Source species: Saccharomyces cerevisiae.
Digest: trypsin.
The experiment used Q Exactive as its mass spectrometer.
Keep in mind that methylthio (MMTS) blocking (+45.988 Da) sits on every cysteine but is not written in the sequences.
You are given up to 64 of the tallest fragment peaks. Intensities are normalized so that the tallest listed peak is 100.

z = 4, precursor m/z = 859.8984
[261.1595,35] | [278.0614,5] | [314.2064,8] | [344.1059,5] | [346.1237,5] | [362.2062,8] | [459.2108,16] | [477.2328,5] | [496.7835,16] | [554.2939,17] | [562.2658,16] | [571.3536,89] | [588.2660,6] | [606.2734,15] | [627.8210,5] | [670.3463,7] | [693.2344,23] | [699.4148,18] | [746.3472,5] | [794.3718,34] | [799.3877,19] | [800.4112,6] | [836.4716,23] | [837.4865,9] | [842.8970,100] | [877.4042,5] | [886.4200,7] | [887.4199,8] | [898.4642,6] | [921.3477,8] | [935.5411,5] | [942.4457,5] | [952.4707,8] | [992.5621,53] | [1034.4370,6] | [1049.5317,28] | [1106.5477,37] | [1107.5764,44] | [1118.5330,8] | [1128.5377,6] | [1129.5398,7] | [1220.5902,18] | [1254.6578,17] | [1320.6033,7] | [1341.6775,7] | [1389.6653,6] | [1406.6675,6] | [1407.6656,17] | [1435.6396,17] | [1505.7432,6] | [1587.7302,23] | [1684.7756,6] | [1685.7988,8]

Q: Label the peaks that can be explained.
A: [(261.1595, "b2"), (278.0614, "int(QC)"), (344.1059, "int(PPC)"), (346.1237, "int(TDE)"), (362.2062, "b3"), (477.2328, "b4"), (496.7835, "y9^2"), (554.2939, "y10^2"), (562.2658, "y15^3"), (571.3536, "y5"), (588.2660, "b5-H2O"), (606.2734, "b5"), (627.8210, "y11^2"), (693.2344, "int(PPCSFN[Deamidated])"), (699.4148, "y6"), (794.3718, "y14^2"), (836.4716, "y7"), (842.8970, "y15^2"), (877.4042, "y16-H2O^2"), (886.4200, "y16^2"), (935.5411, "y8"), (992.5621, "y9"), (1107.5764, "y10"), (1254.6578, "y11"), (1341.6775, "y12"), (1587.7302, "y14"), (1684.7756, "y15")]

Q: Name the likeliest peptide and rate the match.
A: FLTDEILNKDAQCQSPPCSFN[Deamidated]GVHQPSLVR, very strong, 99%

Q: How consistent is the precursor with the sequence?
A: The theoretical value, m/z 859.9003, yields a relative error of -2.2 ppm.

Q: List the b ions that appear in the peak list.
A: b2, b3, b4 and b5.